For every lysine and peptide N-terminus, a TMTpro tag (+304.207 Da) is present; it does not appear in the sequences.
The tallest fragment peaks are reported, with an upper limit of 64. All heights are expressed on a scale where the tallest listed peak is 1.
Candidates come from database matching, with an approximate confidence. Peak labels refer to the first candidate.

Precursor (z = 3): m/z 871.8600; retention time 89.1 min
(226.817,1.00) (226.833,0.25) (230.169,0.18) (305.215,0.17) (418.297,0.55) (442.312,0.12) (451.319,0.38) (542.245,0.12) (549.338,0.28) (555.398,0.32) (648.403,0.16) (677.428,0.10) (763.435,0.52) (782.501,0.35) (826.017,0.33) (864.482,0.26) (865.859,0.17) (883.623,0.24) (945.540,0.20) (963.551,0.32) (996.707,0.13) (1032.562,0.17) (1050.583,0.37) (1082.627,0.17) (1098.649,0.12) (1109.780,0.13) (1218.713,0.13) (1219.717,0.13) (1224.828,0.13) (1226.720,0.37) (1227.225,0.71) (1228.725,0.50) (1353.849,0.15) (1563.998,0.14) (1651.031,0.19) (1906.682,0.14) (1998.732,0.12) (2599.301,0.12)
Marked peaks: y_1 +K (451.32), y_2 +K (883.62), y_2^2+ (442.31), y_3 +L (996.71), y_4 +I (1109.78), y_4^2+ (555.40), y_5 +D (1224.83), y_6 +E (1353.85), y_6^2+ (677.43), y_8 +PL (1564.00), y_8^2+ (782.50), y_9 +S (1651.03), y_9^2+ (826.02), y_14^2+ (1098.65), b_1 +I (418.30), b_2 +M (549.34), b_3 +V (648.40), b_4 +D (763.44), b_5 +T (864.48), b_6 +V (963.55), b_7 +S (1050.58), b_6-H2O (945.54), b_7-H2O (1032.56), precursor-H2O^3+ (865.86), intact tag (305.22)
Proposed sequence: IMVDTVSPLEDILKK
Confidence: 0.50
Alternative assignments: IMVDTVSPLEDLLKK (0.50)
Precursor neutral mass: 2612.558 Da

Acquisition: Organism of origin: Bdellovibrio bacteriovorus HD100. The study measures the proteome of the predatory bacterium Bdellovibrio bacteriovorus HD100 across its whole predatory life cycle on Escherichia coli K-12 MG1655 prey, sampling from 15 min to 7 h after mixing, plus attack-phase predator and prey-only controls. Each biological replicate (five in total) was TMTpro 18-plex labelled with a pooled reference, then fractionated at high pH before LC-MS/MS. Recorded for this sample: strain: HD100 and K-12 MG1655; material: cell pellet; genotype: wild type; medium: Ca/HEPES buffer. The proteins underwent trypsin digestion. Measurements were performed with Orbitrap Fusion Lumos as the instrument.